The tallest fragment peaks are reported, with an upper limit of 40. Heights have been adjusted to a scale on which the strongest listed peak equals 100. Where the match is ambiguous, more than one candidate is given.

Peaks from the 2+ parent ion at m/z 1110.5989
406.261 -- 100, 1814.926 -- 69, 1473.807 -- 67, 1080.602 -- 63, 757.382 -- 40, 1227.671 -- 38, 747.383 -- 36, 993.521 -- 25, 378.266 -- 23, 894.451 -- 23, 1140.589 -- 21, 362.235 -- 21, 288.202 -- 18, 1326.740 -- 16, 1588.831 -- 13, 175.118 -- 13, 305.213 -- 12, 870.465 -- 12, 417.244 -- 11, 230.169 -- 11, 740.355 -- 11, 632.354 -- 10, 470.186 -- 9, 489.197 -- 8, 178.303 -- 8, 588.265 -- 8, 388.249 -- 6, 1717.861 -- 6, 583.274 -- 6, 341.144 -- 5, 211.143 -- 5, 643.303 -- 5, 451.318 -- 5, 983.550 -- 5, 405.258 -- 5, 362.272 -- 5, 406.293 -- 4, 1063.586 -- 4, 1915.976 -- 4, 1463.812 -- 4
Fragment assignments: 175.12 y1; 211.14 int PL; 288.20 y2; 305.21 whole tag; 341.14 int PNE; 378.27 a1; 406.26 b1; 417.24 y3; 470.19 int PNEE; 489.20 int PEDF; 583.27 int PNEEL; 588.27 int PEDFV; 632.35 b3; 643.30 y5-NH3; 740.36 y6-NH3; 747.38 b4; 757.38 y6; 870.47 y7; 894.45 b5; 983.55 y8; 993.52 b6; 1080.60 y9; 1140.59 b7; 1227.67 y10; 1326.74 y11; 1463.81 b10; 1473.81 y12; 1588.83 y13; 1717.86 y14; 1814.93 y15; 1915.98 b14-NH3
Interpretation: [TMTpro]-TPEDFVFPLLPNEELR - confident
Modified residues: a TMTpro tag on the N-terminus
Error: +1.5 ppm
Bonds covered: 13 of 15
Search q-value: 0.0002
Residues the ladder does not order: P11-E13

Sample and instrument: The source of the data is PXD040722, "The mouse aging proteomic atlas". The sample under study is from Mus musculus. The protease used was trypsin. Run on Orbitrap Fusion Lumos.